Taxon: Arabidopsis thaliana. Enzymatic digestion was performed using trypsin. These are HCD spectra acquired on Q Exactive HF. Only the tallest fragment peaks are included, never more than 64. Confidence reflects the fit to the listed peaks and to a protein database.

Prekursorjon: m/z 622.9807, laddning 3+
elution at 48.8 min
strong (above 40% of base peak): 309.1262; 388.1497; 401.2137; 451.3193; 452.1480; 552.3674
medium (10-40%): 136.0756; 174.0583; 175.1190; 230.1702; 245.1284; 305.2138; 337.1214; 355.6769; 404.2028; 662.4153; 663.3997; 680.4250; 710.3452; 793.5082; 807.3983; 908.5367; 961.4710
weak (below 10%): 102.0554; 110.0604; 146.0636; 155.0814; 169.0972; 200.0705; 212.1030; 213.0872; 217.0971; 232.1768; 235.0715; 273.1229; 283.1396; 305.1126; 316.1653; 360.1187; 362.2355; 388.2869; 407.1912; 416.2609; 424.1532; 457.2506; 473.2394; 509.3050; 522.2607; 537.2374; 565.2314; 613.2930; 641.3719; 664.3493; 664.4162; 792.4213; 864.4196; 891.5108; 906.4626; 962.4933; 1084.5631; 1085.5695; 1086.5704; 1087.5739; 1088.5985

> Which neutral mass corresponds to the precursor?
It is 1865.920 Da, since (m/z − 1.00728) × 3 gives that value.

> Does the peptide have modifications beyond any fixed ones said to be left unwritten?
Yes - a TMTpro tag on the N-terminus.

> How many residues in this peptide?
Number of residues: 15.

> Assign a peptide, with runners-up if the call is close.
(+304.21)-GFDPANPGPPPDPER (99%)

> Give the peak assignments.
y1 at 175.1190, y3 at 401.2137, y5 at 613.2930, y6 at 710.3452, y6++ at 355.6769, y7 at 807.3983, y7++ at 404.2028, y8 at 864.4196, y9 at 961.4710, b1 at 362.2355, b2 at 509.3050, b5 at 792.4213, b6 at 906.4626, PAN internal at 283.1396, PPPD internal at 407.1912, immonium E at 102.0554, tag ion at 305.2138